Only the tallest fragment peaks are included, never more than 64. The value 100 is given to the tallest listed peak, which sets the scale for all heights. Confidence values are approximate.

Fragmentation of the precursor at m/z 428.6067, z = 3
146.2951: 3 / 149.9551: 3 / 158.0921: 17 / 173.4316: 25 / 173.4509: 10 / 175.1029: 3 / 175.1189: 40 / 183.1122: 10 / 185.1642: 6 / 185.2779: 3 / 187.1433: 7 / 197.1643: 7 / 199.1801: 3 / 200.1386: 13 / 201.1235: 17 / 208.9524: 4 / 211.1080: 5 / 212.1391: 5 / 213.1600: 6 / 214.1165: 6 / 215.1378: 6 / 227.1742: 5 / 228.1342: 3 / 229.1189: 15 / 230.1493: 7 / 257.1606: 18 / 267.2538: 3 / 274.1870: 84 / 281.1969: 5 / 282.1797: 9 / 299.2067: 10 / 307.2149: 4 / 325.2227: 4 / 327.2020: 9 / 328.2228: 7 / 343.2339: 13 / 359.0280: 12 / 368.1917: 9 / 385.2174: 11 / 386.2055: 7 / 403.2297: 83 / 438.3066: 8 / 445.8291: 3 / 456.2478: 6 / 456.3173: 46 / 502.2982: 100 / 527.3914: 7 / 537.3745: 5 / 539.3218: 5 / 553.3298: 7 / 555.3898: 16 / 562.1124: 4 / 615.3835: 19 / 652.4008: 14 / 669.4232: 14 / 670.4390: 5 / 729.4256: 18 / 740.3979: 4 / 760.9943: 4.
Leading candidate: KTIIVNIVEVR (very high, 99%)
Modifications: none | Elemental formula: C58H106N16O16 | Calculated monoisotopic mass: 1282.7973 Da | Bonds covered: 9 of 10 | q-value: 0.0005 | Protein match: Small ribosomal subunit protein uS3 (rpsC, Q18CG5) | Residues: 98-108 | Neutral mass: 1282.798 Da | Order taken from the database: K1-T2
Peaks accounted for: y1 at 175.1189; y2 at 274.1870; y3 at 403.2297; y4 at 502.2982; y5 at 615.3835; y6 at 729.4256; b2 at 230.1493; b3 at 343.2339; b4 at 456.3173; b5 at 555.3898; b6 at 669.4232; y1-NH3 at 158.0921; y2-NH3 at 257.1606; y3-H2O at 385.2174; y3-NH3 at 386.2055; b2-H2O at 212.1391; b3-H2O at 325.2227; b4-H2O at 438.3066; b5-H2O at 537.3745; b6-NH3 at 652.4008; a5 at 527.3914; internal-IV-CO at 185.1642; internal-TI-CO at 187.1433; internal-II-CO at 199.1801; internal-NI-CO at 200.1386; internal-VE-CO at 201.1235; internal-VE-H2O at 211.1080; internal-IV at 213.1600; internal-VN at 214.1165; internal-TI at 215.1378; internal-II at 227.1742; internal-NI at 228.1342; internal-VE at 229.1189; internal-IVN at 327.2020; internal-TII at 328.2228; internal-NIVE at 456.2478

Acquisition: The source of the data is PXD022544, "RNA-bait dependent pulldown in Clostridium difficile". Organism: Clostridioides difficile 630. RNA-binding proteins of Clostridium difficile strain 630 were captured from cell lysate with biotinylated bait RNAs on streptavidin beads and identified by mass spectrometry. The sample: strain: 630; material: cell lysate; extract: RNA-bait pull-down eluate (streptavidin beads). The digesting enzyme was trypsin. How were the spectra acquired? On Orbitrap Fusion, using HCD.